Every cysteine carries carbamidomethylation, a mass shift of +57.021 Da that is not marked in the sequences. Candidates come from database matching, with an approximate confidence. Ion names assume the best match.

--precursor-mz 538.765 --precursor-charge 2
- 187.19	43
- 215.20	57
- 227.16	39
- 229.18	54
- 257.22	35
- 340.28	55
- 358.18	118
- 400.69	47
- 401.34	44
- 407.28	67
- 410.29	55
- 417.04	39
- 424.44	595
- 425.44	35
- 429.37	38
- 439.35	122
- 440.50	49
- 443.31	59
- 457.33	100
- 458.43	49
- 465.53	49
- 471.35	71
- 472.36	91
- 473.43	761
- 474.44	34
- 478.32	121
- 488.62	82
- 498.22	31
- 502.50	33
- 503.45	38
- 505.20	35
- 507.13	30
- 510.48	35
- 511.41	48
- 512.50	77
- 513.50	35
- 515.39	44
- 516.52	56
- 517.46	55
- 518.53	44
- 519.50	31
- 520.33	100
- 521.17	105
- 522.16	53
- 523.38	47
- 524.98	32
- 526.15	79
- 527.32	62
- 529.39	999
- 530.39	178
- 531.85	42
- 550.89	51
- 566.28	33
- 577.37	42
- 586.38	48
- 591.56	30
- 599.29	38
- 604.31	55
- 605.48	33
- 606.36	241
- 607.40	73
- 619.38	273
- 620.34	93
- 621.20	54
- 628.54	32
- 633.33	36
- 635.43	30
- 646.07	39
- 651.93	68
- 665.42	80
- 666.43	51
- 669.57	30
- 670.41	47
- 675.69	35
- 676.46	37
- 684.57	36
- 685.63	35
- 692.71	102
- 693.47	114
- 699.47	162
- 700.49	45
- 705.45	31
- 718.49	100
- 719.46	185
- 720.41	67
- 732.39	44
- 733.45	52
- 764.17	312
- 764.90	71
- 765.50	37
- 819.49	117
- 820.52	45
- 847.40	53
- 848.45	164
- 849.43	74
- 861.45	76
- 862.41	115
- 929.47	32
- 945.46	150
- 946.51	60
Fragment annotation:
229.18	b2
358.18	b3
407.28	y3
471.35	b4
473.43	y8 2+
478.32	y4
529.39	precursor-H2O 2+
599.29	b5
606.36	y5
607.40	y5 isotope
670.41	b6
719.46	y6
720.41	y6 isotope
848.45	y7
849.43	y7 isotope
945.46	y8
946.51	y8 isotope
Sequence: MPEIQATMR
Estimated confidence: firm
Alternative assignments: none
Calculated mass: 1075.5154 Da
Matched intensity: 36%
Backbone bonds with an ion: 6 of 8
Protein's organism: Magallana gigas
Measured neutral mass: 1075.515 Da
Residues the ladder does not order: T7-R9

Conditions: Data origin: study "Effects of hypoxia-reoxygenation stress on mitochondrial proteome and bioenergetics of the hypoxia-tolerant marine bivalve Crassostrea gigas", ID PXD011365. Sample source (organism): Magallana gigas. Recorded for this sample: material: gill mitochondria; extract: phosphoprotein-enriched mitochondrial proteins. The peptides come from proteins digested with trypsin. Fragment m/z values are accurate only to about 0.5.